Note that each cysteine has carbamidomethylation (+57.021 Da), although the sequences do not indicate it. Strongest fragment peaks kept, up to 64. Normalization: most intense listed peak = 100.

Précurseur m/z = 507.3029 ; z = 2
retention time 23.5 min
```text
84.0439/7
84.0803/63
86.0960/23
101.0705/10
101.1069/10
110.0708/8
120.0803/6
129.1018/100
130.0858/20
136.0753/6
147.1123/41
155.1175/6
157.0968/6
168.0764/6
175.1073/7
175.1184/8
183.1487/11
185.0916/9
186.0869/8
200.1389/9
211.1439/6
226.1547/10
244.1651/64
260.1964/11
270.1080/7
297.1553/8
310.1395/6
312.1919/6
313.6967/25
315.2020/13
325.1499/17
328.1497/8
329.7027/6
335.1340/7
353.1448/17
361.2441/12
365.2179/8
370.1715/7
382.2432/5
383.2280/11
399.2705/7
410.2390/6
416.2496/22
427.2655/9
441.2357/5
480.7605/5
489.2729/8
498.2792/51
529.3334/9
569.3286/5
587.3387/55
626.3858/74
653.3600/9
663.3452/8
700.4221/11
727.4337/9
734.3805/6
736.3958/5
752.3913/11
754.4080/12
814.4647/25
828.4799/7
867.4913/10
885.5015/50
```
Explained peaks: 84.0439 imm(E-H2O), 84.0803 imm(K-NH3), 86.0960 imm(L/I), 101.1069 a1, 129.1018 y1-H2O, 130.0858 y1-NH3, 147.1123 y1, 200.1389 b2, 260.1964 y2, 297.1553 b3-NH3, 310.1395 int. PET-H2O, 328.1497 int. PET, 361.2441 y3, 399.2705 a4, 410.2390 b4-NH3, 427.2655 b4, 441.2357 int. LPET, 569.3286 y5-H2O, 587.3387 y5, 653.3600 b6, 700.4221 y6, 736.3958 b7-H2O, 754.4080 b7, 814.4647 y7, 867.4913 b8, 885.5015 y8
What it could be:
- KANLPETLK: almost certain
Modifications: none
Theoretical neutral mass: 1012.5917 Da
Precursor error: -0.4 ppm
Intensity explained: 51%
Backbone bonds with an ion: 7 of 8
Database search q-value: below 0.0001
Observed mass: 1012.591 Da
Probable co-eluting peptide: QGTTPITAPK (2+), giving 186.0869 b2, 244.1651 y2, 315.2020 y3, 416.2496 y4, 529.3334 y5, 626.3858 y6, 727.4337 y7, 828.4799 y8

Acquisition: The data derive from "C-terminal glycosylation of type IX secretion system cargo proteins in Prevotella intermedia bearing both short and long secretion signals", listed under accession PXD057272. The biological material was derived from Prevotella intermedia ATCC 25611 = DSM 20706. Sample conditions: strain: ATCC 25611; medium: brain-heart infusion and tryptic soy broth with hemin, vitamin K and cysteine; time: 24 h growth. The digesting enzyme was trypsin. Mass spectrometer used: Orbitrap Fusion Lumos.